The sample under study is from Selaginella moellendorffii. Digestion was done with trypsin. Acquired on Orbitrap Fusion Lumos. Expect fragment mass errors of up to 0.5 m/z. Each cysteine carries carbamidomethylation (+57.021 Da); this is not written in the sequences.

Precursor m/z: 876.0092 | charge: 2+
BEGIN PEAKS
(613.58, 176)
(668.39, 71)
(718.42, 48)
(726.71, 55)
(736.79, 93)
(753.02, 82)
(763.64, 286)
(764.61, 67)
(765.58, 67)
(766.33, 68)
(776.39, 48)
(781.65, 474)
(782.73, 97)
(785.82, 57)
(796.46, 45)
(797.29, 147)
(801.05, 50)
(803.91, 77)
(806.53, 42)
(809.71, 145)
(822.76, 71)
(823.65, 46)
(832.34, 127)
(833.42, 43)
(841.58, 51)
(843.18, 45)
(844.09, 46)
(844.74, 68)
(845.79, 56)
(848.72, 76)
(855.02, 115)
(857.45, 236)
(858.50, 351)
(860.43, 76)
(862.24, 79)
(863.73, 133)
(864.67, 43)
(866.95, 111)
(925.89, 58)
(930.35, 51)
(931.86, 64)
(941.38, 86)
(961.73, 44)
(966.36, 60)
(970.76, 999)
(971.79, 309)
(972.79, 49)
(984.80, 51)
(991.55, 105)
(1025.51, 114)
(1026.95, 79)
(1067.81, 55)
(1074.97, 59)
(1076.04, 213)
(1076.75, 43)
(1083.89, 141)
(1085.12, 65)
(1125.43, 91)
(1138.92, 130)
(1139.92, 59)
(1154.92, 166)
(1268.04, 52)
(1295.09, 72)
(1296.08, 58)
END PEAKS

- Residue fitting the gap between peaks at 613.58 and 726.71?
  gap=113.13; residue=leucine or isoleucine (L/I); residue mass=113.08

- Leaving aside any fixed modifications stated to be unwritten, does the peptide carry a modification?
  No, nothing to report.

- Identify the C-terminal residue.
  D, aspartate.

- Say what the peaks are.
  613.58 (y5); 726.71 (y6); 763.64 (b8-H2O); 764.61 (b8-H2O isotope); 781.65 (b8); 782.73 (b8 isotope); 797.29 (y14^2+); 809.71 (b15^2+); 970.76 (y8); 971.79 (y8 isotope); 1083.89 (y9); 1138.92 (b11); 1139.92 (b11 isotope); 1154.92 (y10); 1268.04 (y11)

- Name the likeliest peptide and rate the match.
  ASPEVLALPFIRPLLD, 99%